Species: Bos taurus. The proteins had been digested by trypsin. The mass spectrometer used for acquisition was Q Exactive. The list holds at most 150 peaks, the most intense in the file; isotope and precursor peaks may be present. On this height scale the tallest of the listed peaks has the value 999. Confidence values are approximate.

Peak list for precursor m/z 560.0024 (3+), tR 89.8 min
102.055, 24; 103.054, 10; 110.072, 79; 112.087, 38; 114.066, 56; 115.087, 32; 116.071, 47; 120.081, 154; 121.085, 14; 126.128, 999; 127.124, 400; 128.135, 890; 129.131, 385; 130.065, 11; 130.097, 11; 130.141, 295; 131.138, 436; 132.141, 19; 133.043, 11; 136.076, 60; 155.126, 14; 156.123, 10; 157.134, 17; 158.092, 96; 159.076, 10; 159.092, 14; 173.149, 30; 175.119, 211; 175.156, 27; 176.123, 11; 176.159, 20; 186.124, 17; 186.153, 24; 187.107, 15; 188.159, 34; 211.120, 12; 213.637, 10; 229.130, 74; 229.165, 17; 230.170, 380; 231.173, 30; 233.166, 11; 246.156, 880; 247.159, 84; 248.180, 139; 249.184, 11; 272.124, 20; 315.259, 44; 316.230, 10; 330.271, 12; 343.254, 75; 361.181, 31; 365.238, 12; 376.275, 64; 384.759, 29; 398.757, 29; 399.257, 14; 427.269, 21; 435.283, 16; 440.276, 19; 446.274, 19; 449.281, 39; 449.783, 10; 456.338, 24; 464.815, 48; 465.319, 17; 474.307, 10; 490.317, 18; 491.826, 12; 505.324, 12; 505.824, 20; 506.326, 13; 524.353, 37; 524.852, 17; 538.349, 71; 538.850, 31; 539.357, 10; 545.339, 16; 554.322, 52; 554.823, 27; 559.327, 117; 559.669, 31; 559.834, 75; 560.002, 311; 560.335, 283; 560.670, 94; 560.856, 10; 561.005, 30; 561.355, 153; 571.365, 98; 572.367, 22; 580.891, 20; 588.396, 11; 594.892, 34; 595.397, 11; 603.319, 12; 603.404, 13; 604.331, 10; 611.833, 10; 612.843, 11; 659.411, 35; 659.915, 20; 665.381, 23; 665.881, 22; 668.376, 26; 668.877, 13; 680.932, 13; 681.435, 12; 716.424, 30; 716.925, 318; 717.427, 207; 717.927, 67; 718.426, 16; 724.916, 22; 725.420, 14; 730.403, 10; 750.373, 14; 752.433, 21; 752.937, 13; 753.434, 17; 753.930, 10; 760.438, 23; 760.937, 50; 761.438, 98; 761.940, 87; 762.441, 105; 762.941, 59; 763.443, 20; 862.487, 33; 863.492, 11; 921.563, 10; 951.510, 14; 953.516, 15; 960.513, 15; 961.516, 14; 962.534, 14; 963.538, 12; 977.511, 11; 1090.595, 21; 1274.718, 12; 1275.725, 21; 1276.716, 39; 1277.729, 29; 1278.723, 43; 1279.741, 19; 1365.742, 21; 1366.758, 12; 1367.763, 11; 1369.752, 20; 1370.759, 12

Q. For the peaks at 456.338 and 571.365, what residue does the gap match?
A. They sit 115.027 apart, and that matches aspartate (D) (residue mass 115.027).

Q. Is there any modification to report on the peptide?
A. Yes, the peptide has a TMT 6/10/11-plex tag on the N-terminus and a TMT 6/10/11-plex tag on K4.

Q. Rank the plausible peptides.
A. (+229.16)-LLDK(+229.16)FIEDAR (confidence 99%)

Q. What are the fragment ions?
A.
  102.055 imm(E)
  112.087 imm(R-NH3)
  120.081 imm(F)
  121.085 imm(F) M+1
  126.128 tag reporter
  127.124 tag reporter
  128.135 tag reporter
  129.131 tag reporter
  130.141 tag reporter
  131.138 tag reporter
  132.141 tag reporter M+1
  158.092 y1-NH3
  175.119 y1
  176.123 y1 M+1
  229.130 y2-NH3
  230.170 whole tag
  231.173 whole tag M+1
  246.156 y2
  247.159 y2 M+1
  315.259 a1
  343.254 b1
  361.181 y3
  456.338 b2
  464.815 b4^2
  465.319 b4^2 M+1
  538.349 b5^2
  538.850 b5^2 M+1
  554.322 y7^2
  554.823 y7^2 M+1
  560.002 precursor^3
  560.335 precursor^3 M+1
  560.670 precursor^3 M+2
  561.005 precursor^3 M+3
  571.365 b3
  572.367 b3 M+1
  594.892 b6^2
  595.397 b6^2 M+1
  611.833 y8^2
  659.411 b7^2
  659.915 b7^2 M+1
  668.376 y9^2
  668.877 y9^2 M+1
  716.925 b8^2
  717.427 b8^2 M+1
  717.927 b8^2 M+2
  718.426 b8^2 M+3
  750.373 y6

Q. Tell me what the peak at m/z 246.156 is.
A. mz=246.156; ion=y2; description=the last 2 residues (AR), charge 1+

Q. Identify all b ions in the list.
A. b1, b2, b3, b4, b5, b6, b7 and b8.